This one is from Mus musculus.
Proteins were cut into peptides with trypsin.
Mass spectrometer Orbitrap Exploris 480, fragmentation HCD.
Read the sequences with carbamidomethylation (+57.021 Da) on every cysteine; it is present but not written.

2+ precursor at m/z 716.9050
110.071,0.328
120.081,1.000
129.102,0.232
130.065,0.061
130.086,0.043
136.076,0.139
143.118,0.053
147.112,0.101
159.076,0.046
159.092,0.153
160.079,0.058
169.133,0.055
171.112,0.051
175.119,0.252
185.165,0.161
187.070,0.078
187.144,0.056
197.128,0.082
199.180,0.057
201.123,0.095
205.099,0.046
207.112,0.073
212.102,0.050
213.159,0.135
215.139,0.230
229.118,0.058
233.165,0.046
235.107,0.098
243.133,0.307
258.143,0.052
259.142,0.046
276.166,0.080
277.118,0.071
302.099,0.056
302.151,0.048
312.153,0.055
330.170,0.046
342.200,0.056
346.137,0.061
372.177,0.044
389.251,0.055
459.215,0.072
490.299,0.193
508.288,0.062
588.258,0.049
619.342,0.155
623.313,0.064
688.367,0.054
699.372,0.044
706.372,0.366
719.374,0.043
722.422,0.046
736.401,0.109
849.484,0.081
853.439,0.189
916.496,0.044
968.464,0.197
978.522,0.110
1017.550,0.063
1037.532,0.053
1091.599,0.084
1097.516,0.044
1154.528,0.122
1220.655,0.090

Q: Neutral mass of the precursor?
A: Neutral mass: 1431.795 Da; formula: (m/z − 1.00728) × 2.

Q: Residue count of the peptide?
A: Its length is 12 residues.

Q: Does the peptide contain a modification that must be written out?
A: The answer is no.

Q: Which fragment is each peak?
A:
175.119: y1
508.288: y4
623.313: y5
736.401: y6
849.484: y7
978.522: y8
1091.599: y9
1220.655: y10
213.159: b2
342.200: b3
719.374: y6-NH3
185.165: a2
136.076: immonium Y

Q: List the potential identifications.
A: VLELEILDLYGR (high, 99%)

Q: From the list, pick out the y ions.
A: y1, y4, y5, y6, y7, y8, y9 and y10.

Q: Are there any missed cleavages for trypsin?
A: There are none.